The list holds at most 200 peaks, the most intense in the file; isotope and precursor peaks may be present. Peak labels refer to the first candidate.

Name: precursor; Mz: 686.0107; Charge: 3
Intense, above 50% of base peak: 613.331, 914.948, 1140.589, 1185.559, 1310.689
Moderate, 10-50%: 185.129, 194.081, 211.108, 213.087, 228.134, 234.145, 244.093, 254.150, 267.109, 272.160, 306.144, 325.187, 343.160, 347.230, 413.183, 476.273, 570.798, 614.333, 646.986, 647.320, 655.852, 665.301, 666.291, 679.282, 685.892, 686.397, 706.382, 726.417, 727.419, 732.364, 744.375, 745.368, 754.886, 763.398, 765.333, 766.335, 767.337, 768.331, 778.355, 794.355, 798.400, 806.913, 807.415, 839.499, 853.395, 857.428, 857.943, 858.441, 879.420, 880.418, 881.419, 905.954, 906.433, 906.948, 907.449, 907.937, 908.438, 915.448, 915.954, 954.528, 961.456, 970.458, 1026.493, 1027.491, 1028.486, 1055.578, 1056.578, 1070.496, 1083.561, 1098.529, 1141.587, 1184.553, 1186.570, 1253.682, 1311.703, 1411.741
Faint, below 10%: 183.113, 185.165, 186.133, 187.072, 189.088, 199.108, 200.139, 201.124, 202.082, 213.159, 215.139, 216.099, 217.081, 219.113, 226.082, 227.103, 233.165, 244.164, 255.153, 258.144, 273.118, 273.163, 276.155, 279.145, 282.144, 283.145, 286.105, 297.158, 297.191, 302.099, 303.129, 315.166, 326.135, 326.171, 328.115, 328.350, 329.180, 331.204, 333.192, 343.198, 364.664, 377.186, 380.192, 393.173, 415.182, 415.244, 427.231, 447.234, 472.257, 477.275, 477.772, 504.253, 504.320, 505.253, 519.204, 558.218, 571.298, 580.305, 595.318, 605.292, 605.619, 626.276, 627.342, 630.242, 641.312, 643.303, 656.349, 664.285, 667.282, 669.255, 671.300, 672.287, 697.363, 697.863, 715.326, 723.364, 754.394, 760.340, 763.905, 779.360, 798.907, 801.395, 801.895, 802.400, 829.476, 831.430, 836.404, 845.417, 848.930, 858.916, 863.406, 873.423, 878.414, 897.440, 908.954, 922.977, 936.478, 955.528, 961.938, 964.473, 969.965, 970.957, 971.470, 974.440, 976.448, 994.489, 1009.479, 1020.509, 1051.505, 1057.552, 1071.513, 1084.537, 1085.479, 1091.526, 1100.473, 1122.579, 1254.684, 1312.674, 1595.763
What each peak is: 234.145 [y2] | 347.230 [y3] | 476.273 [y4] | 613.331 [y5] | 726.417 [y6] | 839.499 [y7] | 954.528 [y8] | 1083.561 [y9] | 1140.589 [y10] | 570.798 [y10^2+] | 1253.682 [y11] | 627.342 [y11^2+] | 1310.689 [y12] | 655.852 [y12^2+] | 1411.741 [y13] | 706.382 [y13^2+] | 763.398 [y14^2+] | 806.913 [y15^2+] | 857.428 [y16^2+] | 914.948 [y17^2+] | 228.134 [b2] | 343.160 [b3] | 595.318 [y5-18] | 1122.579 [y10-18] | 697.363 [y13-18^2+] | 754.394 [y14-18^2+] | 754.886 [y14-17^2+] | 798.400 [y15-17^2+] | 848.930 [y16-17^2+] | 905.954 [y17-18^2+] | 906.433 [y17-17^2+] | 969.965 [y18-18^2+] | 970.458 [y18-17^2+] | 211.108 [b2-17] | 326.135 [b3-17] | 1085.479 [b11-17] | 200.139 [a2] | 315.166 [a3] | 183.113 [internal LS-18] | 187.072 [internal GE] | 189.088 [internal TS] | 201.124 [internal LS] | 202.082 [internal SN] | 216.099 [internal NT] | 217.081 [internal DT] | 244.093 [internal QD] | 254.150 [internal TGL-18] | 267.109 [internal HQ[Deamidated]] | 272.160 [internal TGL] | 273.118 [internal NTG] | 302.099 [internal GED] | 303.129 [internal TSN] | 329.180 [internal TGLG] | 380.192 [internal IHQ[Deamidated]] | 415.182 [internal LGED] | 255.153 [internal TGL-18 M+1] | 273.163 [internal TGL M+1] | 477.275 [y4 M+1] | 571.298 [y10^2+ M+1] | 614.333 [y5 M+1] | 656.349 [y12^2+ M+1] | 697.863 [y13-18^2+ M+1] | 727.419 [y6 M+1] | 763.905 [y14^2+ M+1] | 798.907 [y15-17^2+ M+1] | 807.415 [y15^2+ M+1] | 915.448 [y17^2+ M+1] | 915.954 [y17^2+ M+2] | 955.528 [y8 M+1] | 970.957 [y18-17^2+ M+1] | 1141.587 [y10 M+1] | 1254.684 [y11 M+1] | 1311.703 [y12 M+1]
Likeliest peptide: VQDTSNTGLGEDIIHQ[Deamidated]LSK (confident)
Elemental formula: C86H142N24O34
Mass error: -0.9 ppm
Matched intensity: 49%
Protein match: WD repeat-containing protein 75 (WDR75, Q8IWA0)
Position in protein: 792-810
Measured neutral mass: 2055.010 Da

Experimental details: Species: Homo sapiens. Conditions of this sample: run type: fraction series; material: cell lysate tryptic digest; method: 2D SCX-RP UHPLC-MS/MS, long gradients; fraction: SCX 50 mM salt step. Protease for the digest: trypsin. Fragmentation: HCD.